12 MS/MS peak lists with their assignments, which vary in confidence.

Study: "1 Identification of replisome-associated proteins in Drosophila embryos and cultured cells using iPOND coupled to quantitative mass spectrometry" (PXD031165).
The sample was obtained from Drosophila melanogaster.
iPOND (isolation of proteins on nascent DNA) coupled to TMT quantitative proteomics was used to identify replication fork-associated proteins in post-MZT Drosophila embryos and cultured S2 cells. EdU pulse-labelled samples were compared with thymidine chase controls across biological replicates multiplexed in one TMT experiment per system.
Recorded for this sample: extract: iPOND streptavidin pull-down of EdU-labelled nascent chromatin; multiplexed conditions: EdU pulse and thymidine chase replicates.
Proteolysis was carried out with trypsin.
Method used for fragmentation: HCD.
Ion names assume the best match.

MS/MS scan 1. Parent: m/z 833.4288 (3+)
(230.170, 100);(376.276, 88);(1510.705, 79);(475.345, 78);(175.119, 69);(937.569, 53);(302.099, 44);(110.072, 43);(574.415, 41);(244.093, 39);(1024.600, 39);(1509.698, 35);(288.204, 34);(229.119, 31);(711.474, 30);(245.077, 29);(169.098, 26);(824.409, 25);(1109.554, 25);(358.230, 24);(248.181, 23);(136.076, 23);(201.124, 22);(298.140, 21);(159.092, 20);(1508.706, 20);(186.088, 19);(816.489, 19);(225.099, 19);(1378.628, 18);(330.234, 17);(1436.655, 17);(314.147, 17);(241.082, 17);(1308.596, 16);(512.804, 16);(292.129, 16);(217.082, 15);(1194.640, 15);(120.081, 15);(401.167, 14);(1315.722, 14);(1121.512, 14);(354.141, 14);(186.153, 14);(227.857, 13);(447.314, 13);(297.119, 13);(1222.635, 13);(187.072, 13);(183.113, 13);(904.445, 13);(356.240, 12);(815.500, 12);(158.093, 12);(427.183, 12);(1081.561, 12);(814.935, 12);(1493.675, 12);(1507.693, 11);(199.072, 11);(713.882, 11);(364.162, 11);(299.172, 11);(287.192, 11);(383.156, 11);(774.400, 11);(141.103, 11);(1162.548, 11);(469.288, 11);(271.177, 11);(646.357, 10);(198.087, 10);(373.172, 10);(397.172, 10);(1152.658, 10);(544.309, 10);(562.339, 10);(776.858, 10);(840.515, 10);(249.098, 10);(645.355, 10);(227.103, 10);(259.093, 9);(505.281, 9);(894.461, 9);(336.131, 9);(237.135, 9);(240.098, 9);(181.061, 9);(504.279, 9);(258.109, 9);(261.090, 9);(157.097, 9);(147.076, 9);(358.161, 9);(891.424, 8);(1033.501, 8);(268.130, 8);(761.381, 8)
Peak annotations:
376.28  y1
475.35  y2
574.42  y3
711.47  y4
356.24  y4++
840.52  y5
937.57  y6
469.29  y6++
1024.60  y7
512.80  y7++
1152.66  y8
1315.72  y9
814.94  y12++
229.12  b2
358.16  b3
713.88  y10-NH3++
397.17  b4-H2O
201.12  a2
299.17  int QLG
302.10  int DEG
314.15  int GQQ
364.16  int PEH
401.17  int DEGV
110.07  immonium H
136.08  immonium Y
230.17  intact tag
ID: IDEGVDQLGQQYQSPEHVVK(+229.16)
Estimated probability: 0.99
PTMs: a TMT 6/10/11-plex tag on K20
Error: -0.2 ppm
Protein match: Uridine 5'-monophosphate synthase (r-l, Q01637)
Species: Drosophila melanogaster
Residues the ladder does not order: I1-D2, G4-L8, G9-Q11

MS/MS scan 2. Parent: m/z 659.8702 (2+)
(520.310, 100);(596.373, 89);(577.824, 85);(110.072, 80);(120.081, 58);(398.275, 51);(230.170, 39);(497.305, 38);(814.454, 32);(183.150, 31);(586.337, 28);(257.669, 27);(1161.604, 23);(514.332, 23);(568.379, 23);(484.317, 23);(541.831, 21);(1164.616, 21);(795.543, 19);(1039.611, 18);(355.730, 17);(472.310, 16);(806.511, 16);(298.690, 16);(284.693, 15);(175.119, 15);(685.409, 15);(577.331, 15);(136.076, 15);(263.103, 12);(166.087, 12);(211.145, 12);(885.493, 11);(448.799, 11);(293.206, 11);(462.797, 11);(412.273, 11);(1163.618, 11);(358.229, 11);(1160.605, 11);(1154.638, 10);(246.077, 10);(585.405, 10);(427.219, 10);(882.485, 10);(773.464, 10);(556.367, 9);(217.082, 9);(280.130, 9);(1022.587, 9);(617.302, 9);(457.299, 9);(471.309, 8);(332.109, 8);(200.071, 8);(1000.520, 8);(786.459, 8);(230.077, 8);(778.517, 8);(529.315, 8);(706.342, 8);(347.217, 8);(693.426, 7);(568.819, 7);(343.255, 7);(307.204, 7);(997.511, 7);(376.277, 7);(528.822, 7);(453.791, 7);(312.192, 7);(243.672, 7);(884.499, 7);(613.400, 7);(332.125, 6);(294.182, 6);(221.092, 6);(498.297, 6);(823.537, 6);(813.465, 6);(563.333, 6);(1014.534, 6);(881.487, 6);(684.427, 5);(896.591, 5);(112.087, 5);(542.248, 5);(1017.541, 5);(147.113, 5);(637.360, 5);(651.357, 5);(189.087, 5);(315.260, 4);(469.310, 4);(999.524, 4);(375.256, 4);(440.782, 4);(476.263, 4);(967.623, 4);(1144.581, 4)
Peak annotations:
166.09  y1
280.13  y2
706.34  y6
358.23  b1
514.33  b2
613.40  b3
355.73  b4++
823.54  b5
412.27  b5++
462.80  b6++
1039.61  b7
520.31  b7++
577.33  b8++
263.10  y2-NH3
497.31  b2-NH3
596.37  b3-NH3
693.43  b4-NH3
347.22  b4-NH3++
806.51  b5-NH3
453.79  b6-H2O++
1022.59  b7-NH3
568.82  b8-NH3++
585.41  a3
795.54  a5
651.36  prec-NH3++
294.18  int PIT-H2O
312.19  int PIT
427.22  int PITD
112.09  immonium R-NH3
120.08  immonium F
230.17  intact tag
ID: (+229.16)-QRVPITDNF
Estimated probability: 0.99
PTMs: a TMT 6/10/11-plex tag on the N-terminus
Error: +1.1 ppm
Protein match: Large ribosomal subunit protein uL30 (RpL7, P32100)
Species: Drosophila melanogaster
Residues the ladder does not order: none

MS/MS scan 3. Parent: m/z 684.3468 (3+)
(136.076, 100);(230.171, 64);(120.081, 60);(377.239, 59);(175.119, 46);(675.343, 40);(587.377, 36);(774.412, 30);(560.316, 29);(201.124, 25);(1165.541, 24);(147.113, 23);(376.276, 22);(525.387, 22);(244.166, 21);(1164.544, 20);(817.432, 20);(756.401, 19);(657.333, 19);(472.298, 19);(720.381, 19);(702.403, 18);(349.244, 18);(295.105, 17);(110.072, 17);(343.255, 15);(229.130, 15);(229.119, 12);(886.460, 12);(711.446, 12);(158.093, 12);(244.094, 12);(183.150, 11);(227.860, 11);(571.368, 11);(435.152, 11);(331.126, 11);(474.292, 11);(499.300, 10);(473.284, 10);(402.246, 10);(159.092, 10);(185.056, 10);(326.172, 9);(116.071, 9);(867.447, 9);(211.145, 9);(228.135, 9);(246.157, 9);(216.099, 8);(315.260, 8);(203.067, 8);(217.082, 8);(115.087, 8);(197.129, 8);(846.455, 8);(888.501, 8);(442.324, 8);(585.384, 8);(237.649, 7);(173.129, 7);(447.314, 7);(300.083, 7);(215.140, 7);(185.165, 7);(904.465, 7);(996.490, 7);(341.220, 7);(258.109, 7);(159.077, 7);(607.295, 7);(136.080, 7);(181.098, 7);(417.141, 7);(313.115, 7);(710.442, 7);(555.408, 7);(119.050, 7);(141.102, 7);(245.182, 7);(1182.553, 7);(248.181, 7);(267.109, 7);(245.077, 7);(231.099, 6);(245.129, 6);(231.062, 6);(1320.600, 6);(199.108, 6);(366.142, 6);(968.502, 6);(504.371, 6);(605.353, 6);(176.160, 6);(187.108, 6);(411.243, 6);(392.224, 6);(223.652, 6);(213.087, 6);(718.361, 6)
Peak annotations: no assignments
ID: unassigned

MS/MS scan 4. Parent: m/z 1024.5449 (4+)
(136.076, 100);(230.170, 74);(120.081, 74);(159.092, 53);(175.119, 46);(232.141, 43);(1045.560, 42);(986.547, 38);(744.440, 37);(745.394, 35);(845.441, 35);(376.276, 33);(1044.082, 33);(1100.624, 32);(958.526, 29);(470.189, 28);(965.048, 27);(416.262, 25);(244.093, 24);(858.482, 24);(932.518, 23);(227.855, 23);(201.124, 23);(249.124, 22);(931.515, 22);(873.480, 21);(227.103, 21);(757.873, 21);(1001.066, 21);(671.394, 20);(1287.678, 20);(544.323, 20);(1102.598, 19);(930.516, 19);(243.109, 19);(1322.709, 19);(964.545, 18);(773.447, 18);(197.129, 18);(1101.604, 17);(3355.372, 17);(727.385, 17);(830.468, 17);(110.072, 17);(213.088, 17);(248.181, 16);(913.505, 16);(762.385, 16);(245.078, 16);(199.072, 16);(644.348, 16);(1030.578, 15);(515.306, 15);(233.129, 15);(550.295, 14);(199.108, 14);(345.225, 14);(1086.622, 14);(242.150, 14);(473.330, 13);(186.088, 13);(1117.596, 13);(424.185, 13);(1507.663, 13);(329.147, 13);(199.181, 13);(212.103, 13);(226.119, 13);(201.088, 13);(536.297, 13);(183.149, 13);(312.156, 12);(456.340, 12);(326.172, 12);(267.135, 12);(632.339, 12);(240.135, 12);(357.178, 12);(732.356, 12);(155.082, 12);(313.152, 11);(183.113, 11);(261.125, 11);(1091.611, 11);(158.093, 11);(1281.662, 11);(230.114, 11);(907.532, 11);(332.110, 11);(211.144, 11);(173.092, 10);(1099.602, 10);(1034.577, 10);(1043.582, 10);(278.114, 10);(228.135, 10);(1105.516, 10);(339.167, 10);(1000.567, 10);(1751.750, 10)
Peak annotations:
175.12  y1
232.14  y2
345.23  y3
416.26  y4
544.32  y5
744.44  y7
873.48  y8
1101.60  y10
515.31  b3
644.35  b4
745.39  b5
858.48  b6
986.55  b7
964.55  b13++
1043.58  b15++
158.09  y1-NH3
727.39  b5-H2O
1034.58  b15-H2O++
1091.61  b16-NH3++
242.15  int ALG
332.11  int SED
339.17  int INE-H2O
357.18  int INE
136.08  immonium Y
230.17  intact tag
965.05  b13++ 13C
1044.08  b15++ 13C
1102.60  y10 13C
ID: (+229.16)-VADETIQLINEK(+229.16)DASLISEDYGQDLESIQALGR via the M+3 peak
Estimated probability: 0.50
Alternatives: (+229.16)-VADETIQLIN(+0.98)EK(+229.16)DASLISEDYGQDLESIQALGR via the M+2 peak (confidence 0.45)
A deamidated peptide is hard to tell from a heavier isotope of the unmodified one.
Protein match: Karst, isoform E (kst, A8JNJ6)
Species: Drosophila melanogaster

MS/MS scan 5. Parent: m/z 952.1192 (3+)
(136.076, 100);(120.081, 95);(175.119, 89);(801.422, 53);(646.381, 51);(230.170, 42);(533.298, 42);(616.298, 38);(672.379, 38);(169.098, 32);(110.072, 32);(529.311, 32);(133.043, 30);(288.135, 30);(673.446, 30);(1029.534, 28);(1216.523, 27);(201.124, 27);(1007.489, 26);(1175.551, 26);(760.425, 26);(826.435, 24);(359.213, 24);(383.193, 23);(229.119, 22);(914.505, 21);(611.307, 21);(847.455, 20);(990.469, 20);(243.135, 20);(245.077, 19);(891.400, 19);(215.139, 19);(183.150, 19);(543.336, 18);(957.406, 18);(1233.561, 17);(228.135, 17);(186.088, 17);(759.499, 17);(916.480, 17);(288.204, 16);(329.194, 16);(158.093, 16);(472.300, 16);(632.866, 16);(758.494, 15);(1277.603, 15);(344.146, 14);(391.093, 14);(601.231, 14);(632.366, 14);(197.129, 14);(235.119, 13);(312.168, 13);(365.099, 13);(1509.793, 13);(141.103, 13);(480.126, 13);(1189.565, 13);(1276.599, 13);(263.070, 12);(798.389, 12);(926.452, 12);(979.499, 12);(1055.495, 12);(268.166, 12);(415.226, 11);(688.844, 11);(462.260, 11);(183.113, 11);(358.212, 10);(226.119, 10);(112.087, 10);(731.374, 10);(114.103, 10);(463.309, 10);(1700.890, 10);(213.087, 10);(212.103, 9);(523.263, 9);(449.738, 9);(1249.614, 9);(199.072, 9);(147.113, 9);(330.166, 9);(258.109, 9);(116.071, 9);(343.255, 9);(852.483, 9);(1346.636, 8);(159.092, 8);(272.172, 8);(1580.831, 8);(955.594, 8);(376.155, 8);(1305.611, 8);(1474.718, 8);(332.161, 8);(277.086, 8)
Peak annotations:
175.12  y1
523.26  y4
798.39  y7
926.45  y8
1055.50  y9
359.21  b1
616.30  b3
826.44  b5
1216.52  b8
158.09  y1-NH3
344.15  int DDL
391.09  int C(+57.02)DD
601.23  int PLC(+57.02)DD
112.09  immonium R-NH3
120.08  immonium F
133.04  immonium C(cam)
136.08  immonium Y
230.17  intact tag
ID: (+229.16)-EPC(+57.02)PLC(+57.02)DDLVEQLEQGFAGQYR via the M+1 peak
Estimated probability: 0.90
PTMs: a TMT 6/10/11-plex tag on the N-terminus, carbamidomethylation on C3 and carbamidomethylation on C6
Residues the ladder does not order: P2-C3, P4-L5, C6-D8, L9-L13, G16-A18, G19-Y21

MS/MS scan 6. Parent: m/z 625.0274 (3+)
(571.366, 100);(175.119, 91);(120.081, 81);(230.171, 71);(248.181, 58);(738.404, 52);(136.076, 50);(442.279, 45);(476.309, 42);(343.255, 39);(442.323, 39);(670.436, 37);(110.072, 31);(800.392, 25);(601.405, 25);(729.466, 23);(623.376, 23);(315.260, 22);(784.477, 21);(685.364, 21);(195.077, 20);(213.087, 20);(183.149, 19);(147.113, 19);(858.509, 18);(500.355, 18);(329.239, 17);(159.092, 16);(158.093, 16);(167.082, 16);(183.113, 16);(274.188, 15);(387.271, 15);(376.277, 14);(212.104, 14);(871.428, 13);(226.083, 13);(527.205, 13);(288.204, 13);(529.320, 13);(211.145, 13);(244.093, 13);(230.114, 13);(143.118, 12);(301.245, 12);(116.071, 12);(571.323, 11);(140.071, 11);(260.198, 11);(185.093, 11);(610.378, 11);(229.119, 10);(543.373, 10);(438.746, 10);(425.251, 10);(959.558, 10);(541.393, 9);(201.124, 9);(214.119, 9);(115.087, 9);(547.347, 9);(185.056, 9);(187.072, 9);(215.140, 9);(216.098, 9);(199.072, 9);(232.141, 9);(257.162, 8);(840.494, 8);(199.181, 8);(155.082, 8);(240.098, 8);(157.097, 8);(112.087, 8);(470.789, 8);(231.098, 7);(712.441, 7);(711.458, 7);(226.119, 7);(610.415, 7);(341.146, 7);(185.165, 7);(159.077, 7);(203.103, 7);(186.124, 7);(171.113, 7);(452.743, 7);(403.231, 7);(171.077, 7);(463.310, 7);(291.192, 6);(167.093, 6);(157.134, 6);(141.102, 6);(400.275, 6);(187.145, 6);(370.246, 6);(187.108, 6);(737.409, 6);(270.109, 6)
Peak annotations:
175.12  y1
274.19  y2
387.27  y3
500.36  y4
601.41  y5
729.47  y6
858.51  y7
959.56  y8
343.26  b1
442.32  b2
571.37  b3
670.44  b4
784.48  b5
158.09  y1-NH3
257.16  y2-NH3
370.25  y3-NH3
711.46  y6-H2O
712.44  y6-NH3
840.49  y7-H2O
315.26  a1
543.37  a3
112.09  immonium R-NH3
230.17  intact tag
ID: (+229.16)-IVEVNETEQTLLVR via the M+1 peak
Estimated probability: 0.99
PTMs: a TMT 6/10/11-plex tag on the N-terminus
Protein match: Protein MBD-R2 (MBD-R2, Q9VGA4)
Species: Drosophila melanogaster
Residues the ladder does not order: none

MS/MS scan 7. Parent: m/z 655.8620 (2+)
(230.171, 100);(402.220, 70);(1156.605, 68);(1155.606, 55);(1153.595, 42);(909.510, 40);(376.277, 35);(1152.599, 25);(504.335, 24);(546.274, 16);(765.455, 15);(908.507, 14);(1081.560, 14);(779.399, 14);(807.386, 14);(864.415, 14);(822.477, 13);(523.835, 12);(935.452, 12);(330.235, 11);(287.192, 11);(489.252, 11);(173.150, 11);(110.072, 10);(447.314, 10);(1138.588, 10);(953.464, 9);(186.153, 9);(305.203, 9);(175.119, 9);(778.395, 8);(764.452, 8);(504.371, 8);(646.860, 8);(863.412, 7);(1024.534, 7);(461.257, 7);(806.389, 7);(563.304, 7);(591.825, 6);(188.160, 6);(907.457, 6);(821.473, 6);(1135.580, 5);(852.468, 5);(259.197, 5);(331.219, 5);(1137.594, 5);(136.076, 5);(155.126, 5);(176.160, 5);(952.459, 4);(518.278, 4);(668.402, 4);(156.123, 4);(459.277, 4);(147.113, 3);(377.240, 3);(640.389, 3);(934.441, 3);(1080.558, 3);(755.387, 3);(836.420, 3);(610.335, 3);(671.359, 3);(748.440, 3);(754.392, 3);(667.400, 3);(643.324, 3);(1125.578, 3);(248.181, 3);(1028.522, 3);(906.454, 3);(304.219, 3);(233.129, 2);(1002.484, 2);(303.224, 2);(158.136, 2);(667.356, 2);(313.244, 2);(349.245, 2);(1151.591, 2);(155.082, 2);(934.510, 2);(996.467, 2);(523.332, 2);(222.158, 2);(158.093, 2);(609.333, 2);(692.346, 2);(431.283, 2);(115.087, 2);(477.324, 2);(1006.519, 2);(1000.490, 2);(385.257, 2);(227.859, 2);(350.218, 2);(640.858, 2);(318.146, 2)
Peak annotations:
376.28  y1
447.31  y2
504.34  y3
667.40  y4
764.45  y5
821.47  y6
908.51  y7
287.19  b1
402.22  b2
489.25  b3
546.27  b4
643.32  b5
806.39  b6
863.41  b7
934.44  b8
259.20  a1
461.26  a3
518.28  a4
778.40  a6
906.45  a8
318.15  int GPY
136.08  immonium Y
230.17  intact tag
668.40  y4 13C
765.46  y5 13C
779.40  a6 13C
807.39  b6 13C
822.48  y6 13C
864.42  b7 13C
907.46  a8 13C
909.51  y7 13C
935.45  b8 13C
ID: (+229.16)-GDSGPYGAK(+229.16) via the M+1 peak
Estimated probability: 0.99
PTMs: a TMT 6/10/11-plex tag on the N-terminus and a TMT 6/10/11-plex tag on K9
Residues the ladder does not order: none

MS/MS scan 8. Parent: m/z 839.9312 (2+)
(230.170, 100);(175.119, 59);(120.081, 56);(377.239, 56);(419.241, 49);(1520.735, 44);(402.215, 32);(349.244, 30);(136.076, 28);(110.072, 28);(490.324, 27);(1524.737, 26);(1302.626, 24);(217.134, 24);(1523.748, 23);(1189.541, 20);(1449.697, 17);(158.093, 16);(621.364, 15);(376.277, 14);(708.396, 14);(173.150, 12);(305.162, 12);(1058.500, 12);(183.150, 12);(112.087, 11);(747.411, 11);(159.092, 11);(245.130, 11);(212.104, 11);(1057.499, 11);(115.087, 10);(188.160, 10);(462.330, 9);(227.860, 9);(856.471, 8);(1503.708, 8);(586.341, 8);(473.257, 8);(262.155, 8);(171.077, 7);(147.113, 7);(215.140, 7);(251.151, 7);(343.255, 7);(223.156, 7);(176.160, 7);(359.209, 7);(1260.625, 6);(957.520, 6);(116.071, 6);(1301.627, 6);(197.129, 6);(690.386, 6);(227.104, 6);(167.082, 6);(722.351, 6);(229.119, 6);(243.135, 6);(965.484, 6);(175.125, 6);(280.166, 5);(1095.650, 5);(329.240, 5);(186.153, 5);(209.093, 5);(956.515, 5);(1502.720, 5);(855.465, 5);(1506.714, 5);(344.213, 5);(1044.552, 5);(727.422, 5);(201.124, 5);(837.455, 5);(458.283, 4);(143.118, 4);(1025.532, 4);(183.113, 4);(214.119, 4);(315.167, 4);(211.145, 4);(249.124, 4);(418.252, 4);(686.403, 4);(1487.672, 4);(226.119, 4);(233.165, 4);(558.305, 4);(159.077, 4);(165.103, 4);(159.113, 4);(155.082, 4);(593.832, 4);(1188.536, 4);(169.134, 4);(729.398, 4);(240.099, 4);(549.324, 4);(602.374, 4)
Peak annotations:
175.12  y1
419.24  y3
722.35  y6
1057.50  y9
1188.54  y10
1301.63  y11
377.24  b1
490.32  b2
621.36  b3
708.40  b4
855.47  b5
956.52  b6
158.09  y1-NH3
305.16  y2-NH3
402.22  y3-NH3
690.39  b4-H2O
837.46  b5-H2O
1025.53  b7-H2O
349.24  a1
462.33  a2
112.09  immonium R-NH3
120.08  immonium F
230.17  intact tag
856.47  b5 13C
957.52  b6 13C
1058.50  y9 13C
1189.54  y10 13C
1302.63  y11 13C
ID: (+229.16)-FIMSFTSSEPFR via the M+1 peak
Estimated probability: 0.99
PTMs: a TMT 6/10/11-plex tag on the N-terminus
Residues the ladder does not order: S7-E9, P10-F11

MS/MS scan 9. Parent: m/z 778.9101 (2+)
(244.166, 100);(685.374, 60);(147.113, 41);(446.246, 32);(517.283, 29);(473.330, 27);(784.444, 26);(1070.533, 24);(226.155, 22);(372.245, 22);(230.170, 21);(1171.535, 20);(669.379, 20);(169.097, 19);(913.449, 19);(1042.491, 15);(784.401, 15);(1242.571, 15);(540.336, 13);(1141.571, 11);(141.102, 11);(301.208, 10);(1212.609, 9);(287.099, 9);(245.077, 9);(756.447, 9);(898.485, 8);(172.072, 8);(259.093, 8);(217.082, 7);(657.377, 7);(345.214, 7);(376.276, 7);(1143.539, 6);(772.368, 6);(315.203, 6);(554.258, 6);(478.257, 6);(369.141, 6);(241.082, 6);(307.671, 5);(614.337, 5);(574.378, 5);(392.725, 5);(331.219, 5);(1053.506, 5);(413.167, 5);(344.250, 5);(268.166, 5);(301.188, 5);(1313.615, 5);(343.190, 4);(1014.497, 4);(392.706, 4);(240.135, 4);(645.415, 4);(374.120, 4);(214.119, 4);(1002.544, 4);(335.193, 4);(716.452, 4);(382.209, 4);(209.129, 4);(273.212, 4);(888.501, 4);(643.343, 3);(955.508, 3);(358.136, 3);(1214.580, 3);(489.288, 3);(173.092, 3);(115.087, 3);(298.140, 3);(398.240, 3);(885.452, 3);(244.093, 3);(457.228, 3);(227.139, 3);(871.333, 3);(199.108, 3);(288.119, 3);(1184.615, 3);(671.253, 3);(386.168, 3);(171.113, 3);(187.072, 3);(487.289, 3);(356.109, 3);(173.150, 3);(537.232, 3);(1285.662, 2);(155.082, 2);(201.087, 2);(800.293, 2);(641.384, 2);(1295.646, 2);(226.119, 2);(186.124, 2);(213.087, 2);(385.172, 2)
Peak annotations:
376.28  y1
473.33  y2
574.38  y3
645.42  y4
716.45  y5
888.50  y7
1002.54  y8
217.08  b2
288.12  b3
385.17  b4
230.17  intact tag
ID: TDAPAVNGDAATPK(+229.16)
Estimated probability: 0.90
PTMs: a TMT 6/10/11-plex tag on K14
Error: +0.7 ppm
Protein match: A-kinase anchor protein 200 (Akap200, Q9VLL3)
Species: Drosophila melanogaster
Residues the ladder does not order: T1-D2, A5-V6, G8-D9

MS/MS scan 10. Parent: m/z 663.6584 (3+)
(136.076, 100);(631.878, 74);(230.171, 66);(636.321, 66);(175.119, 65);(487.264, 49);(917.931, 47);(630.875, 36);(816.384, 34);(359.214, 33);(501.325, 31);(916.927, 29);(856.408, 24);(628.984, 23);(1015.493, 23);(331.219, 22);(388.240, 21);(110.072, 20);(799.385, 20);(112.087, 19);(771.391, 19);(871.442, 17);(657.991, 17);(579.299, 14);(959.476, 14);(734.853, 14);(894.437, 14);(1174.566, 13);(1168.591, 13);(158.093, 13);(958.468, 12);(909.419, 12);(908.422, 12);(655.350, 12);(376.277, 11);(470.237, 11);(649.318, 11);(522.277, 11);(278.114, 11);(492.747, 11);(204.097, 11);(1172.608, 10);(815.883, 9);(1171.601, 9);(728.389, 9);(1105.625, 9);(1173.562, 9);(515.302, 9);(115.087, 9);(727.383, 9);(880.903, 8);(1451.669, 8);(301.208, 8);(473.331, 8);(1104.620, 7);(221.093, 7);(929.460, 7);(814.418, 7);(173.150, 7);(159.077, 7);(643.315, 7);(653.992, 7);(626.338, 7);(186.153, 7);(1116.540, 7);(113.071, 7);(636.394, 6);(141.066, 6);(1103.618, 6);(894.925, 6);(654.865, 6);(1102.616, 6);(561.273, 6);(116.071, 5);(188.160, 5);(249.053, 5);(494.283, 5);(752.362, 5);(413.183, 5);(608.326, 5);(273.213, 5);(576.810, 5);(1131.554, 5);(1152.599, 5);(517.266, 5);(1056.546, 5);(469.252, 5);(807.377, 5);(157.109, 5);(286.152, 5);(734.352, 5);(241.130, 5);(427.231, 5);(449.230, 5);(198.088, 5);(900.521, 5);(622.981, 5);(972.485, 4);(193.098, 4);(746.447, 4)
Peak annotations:
175.12  y1
487.26  y4
734.35  y15++
815.88  y16++
359.21  b1
522.28  b2
579.30  b3
636.32  b4
799.39  b5
856.41  b6
157.11  y1-H2O
158.09  y1-NH3
286.15  y2-NH3
469.25  y4-H2O
470.24  y4-NH3
626.34  y5-NH3
727.38  y6-NH3
814.42  y7-NH3
871.44  y8-NH3
958.47  y9-NH3
1015.49  y10-NH3
1116.54  y11-NH3
1173.56  y12-NH3
807.38  y16-NH3++
331.22  a1
494.28  a2
608.33  a4
771.39  a5
657.99  prec-NH3+++
278.11  int YGG
112.09  immonium R-NH3
136.08  immonium Y
230.17  intact tag
959.48  y9-NH3 13C
ID: (+229.16)-EYGGYGTGSGSTRPSQR
Estimated probability: 0.99
PTMs: a TMT 6/10/11-plex tag on the N-terminus
Error: -0.9 ppm
Residues the ladder does not order: T7-R13, P14-Q16

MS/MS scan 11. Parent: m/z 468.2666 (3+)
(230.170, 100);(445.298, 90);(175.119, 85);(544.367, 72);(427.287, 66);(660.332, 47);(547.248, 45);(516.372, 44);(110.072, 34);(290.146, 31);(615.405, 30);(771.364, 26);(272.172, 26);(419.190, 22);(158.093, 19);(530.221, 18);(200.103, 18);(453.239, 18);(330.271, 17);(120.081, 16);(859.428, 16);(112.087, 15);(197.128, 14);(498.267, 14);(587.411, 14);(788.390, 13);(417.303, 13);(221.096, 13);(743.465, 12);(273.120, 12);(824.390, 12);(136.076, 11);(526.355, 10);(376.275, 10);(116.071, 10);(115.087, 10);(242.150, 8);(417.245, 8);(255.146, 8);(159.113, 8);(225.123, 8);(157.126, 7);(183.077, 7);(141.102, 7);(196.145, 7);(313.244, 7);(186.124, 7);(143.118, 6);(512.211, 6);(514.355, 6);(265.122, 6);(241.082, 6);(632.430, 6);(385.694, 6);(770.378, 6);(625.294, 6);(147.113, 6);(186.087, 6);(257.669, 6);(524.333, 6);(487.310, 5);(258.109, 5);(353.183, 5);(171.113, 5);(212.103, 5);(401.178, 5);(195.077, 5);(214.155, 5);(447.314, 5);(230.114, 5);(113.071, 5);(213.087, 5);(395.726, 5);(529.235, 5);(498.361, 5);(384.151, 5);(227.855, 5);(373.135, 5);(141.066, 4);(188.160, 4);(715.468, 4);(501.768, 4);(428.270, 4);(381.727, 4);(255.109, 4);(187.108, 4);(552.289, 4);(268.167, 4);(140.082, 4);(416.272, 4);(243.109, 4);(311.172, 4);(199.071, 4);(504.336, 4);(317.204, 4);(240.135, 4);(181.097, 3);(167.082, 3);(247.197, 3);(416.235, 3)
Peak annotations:
175.12  y1
290.15  y2
419.19  y3
547.25  y4
660.33  y5
788.39  y6
859.43  y7
445.30  b2
544.37  b3
615.41  b4
743.47  b5
158.09  y1-NH3
273.12  y2-NH3
401.18  y3-H2O
529.24  y4-H2O
530.22  y4-NH3
265.12  y4-H2O++
770.38  y6-H2O
771.36  y6-NH3
385.69  y6-H2O++
427.29  b2-H2O
428.27  b2-NH3
526.36  b3-H2O
330.27  a1
417.30  a2
516.37  a3
587.41  a4
715.47  a5
143.12  int VA-CO
159.11  int SV-CO
171.11  int VA
187.11  int SV
200.10  int AQ
214.16  int QL-CO
230.11  int QE-CO
242.15  int QL
258.11  int QE
373.14  int QED
112.09  immonium R-NH3
230.17  intact tag
ID: K(+229.16)SVAQLQEDR
Estimated probability: 0.98
PTMs: a TMT 6/10/11-plex tag on K1
Error: +0.1 ppm
Protein match: Proteasome subunit alpha type-7-1 (Prosalpha4, P22769)
Species: Drosophila melanogaster
Residues the ladder does not order: K1-S2

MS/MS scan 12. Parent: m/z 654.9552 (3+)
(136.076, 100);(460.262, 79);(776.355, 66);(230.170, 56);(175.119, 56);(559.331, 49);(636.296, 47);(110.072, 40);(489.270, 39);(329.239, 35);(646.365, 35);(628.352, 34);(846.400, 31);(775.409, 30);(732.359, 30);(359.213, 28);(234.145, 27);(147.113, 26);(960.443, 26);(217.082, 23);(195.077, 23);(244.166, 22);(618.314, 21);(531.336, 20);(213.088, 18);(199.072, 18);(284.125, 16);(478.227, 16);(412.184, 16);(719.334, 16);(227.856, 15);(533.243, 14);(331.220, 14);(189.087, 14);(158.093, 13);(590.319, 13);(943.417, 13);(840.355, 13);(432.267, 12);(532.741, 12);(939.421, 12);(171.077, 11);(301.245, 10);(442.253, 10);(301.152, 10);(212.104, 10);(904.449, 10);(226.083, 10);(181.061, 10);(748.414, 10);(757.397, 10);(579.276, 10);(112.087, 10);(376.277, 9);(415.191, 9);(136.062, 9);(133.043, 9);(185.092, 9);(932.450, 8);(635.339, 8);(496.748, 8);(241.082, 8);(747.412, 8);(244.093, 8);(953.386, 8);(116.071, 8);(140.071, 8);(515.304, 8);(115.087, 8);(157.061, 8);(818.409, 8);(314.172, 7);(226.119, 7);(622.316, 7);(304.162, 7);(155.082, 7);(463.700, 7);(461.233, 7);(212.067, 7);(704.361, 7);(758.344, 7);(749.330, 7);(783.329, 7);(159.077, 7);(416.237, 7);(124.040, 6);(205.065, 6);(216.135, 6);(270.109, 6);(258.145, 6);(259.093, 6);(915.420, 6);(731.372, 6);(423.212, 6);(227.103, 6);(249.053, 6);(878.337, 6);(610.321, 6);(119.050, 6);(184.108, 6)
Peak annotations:
175.12  y1
304.16  y2
478.23  y4
579.28  y5
636.30  y6
783.33  y7
840.36  y8
329.24  b1
489.27  b2
618.31  b3
732.36  b4
846.40  b5
960.44  b6
158.09  y1-NH3
719.33  y7-CH4SO
776.36  y8-CH4SO
939.42  y9-CH4SO
943.42  b6-NH3
301.25  a1
590.32  a3
704.36  a4
818.41  a5
932.45  a6
112.09  immonium R-NH3
133.04  immonium C(cam)
136.08  immonium Y
230.17  intact tag
ID: (+229.16)-VC(+57.02)ENNNYGM(+15.99)GTSSER
Estimated probability: 0.99
PTMs: a TMT 6/10/11-plex tag on the N-terminus, carbamidomethylation on C2 and oxidation on M9
Error: +1.4 ppm
Residues the ladder does not order: none